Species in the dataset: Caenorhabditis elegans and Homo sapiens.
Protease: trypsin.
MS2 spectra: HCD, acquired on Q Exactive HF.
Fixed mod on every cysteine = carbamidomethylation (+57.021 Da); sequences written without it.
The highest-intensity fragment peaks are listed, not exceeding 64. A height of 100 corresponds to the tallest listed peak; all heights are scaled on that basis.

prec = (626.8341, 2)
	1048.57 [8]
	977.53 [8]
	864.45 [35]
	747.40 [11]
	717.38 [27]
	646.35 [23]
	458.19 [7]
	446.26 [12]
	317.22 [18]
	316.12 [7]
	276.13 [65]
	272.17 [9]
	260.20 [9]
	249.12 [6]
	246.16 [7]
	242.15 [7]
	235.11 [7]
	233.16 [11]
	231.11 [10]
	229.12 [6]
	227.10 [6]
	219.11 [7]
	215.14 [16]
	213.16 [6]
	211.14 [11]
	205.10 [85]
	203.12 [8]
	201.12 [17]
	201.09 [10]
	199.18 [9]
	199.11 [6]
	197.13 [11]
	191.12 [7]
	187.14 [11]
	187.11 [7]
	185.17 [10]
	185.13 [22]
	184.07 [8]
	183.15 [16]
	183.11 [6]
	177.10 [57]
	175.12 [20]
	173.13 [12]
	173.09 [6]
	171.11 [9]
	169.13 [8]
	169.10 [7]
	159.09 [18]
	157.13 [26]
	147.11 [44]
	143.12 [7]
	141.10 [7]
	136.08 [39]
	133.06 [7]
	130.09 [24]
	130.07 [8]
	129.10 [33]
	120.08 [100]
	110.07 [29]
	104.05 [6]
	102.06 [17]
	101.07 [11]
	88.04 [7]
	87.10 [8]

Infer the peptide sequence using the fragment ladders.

With m/z 626.8341 and charge 2+, the precursor has a neutral mass of 1251.654 Da.

In the y series, reading runs from the C-terminus and begins at water plus a proton (19.018):
y1 147.11: +128.09 = K
y2 260.20: +113.09 = L/I
y3 317.22: +57.02 = G
y4 446.26: +129.04 = E
y6 646.35: +200.09 = a gap consistent with A + E
y7 717.38: +71.03 = A
y8 864.45: +147.07 = F
y9 977.53: +113.08 = L/I
y10 1048.57: +71.04 = A
What is left from the last y ion to MH+: 204.09 = a gap consistent with F + G

b ladder as read from the N-terminus, with a proton (1.007) as the base:
b2 205.10: +204.09 = a gap consistent with F + G
b3 276.13: +71.03 = A

Result: (204.09 Da)ALFA(200.09 Da)EGLK, incomplete where a mass is shown. Each L may be isoleucine.

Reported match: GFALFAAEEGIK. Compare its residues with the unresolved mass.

- GF: calculated 204.090, observed 204.09
- AE: calculated 200.080, observed 200.09
Peptide mass: 1251.650 Da (calculated).

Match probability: 99%
Interpreted peaks: 120.08 = F immonium; 205.10 = b2; 276.13 = b3; 177.10 = a2; 147.11 = y1; 864.45 = y8; 129.10 = y1-H2O; 717.38 = y7; 157.13 = AL-CO internal; 130.09 = y1-NH3; 646.35 = y6; 185.13 = AL internal; 317.22 = y3; 102.06 = E immonium; 446.26 = y4; 201.09 = AE internal; 171.11 = GI internal; 260.20 = y2; 977.53 = y9; 1048.57 = y10; 143.12 = GI-CO internal; 316.12 = EEG internal; 219.11 = FA internal; 191.12 = FA-CO internal; 173.09 = AE-CO internal